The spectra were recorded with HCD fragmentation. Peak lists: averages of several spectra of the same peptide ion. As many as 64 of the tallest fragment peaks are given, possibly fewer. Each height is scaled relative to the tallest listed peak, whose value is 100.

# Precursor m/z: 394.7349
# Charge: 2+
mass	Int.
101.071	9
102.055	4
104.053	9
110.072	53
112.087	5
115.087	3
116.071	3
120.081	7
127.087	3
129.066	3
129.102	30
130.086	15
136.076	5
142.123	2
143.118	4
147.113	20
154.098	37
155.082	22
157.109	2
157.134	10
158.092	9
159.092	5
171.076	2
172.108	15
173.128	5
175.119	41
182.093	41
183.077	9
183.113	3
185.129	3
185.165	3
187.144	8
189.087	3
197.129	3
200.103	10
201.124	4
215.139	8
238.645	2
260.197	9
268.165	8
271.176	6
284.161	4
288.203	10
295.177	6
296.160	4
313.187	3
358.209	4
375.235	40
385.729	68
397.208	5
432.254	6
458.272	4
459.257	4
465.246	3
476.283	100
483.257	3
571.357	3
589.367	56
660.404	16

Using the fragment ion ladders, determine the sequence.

Neutral mass 787.455 Da (precursor m/z 394.7349, 2+).

y series read C-terminus first; origin at water plus a proton (19.018):
y1 175.119: +156.101 = R
y2 288.203: +113.084 = L/I
y3 375.235: +87.032 = S
y4 476.283: +101.048 = T
y5 589.367: +113.084 = L/I
y6 660.404: +71.037 = A
Last y ion to whole peptide (MH+): 128.06 = Q

b-ion series, N-terminus onward, starting at 1.007 (a proton):
b2 200.103: +199.096 = tentatively A + Q, order unknown
b3 313.187: +113.084 = L/I

The peptide QAITSLR is the match, with a theoretical mass of 787.455 Da. The mass differences alone cannot distinguish L from I.

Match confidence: very high
Fragment annotation:
| m/z | ion |
|---|---|
| 101.071 | a1 |
| 112.087 | imm(R-NH3) |
| 157.109 | y1-H2O |
| 157.134 | internal AI-CO |
| 158.092 | y1-NH3 |
| 171.076 | internal TS-H2O |
| 172.108 | a2 |
| 173.128 | internal SL-CO |
| 175.119 | y1 |
| 182.093 | b2-H2O |
| 183.077 | b2-NH3 |
| 183.113 | internal SL-H2O |
| 185.129 | internal AI |
| 187.144 | internal IT-CO |
| 189.087 | internal TS |
| 197.129 | internal IT-H2O |
| 200.103 | b2 |
| 201.124 | internal SL |
| 215.139 | internal IT |
| 238.645 | y4++ |
| 271.176 | y2-NH3 |
| 288.203 | y2 |
| 296.160 | b3-NH3 |
| 313.187 | b3 |
| 358.209 | y3-NH3 |
| 375.235 | y3 |
| 385.729 | precursor-H2O++ |
| 397.208 | b4-NH3 |
| 458.272 | y4-H2O |
| 459.257 | y4-NH3 |
| 476.283 | y4 |
| 483.257 | b5-H2O |
| 571.357 | y5-H2O |
| 589.367 | y5 |
| 660.404 | y6 |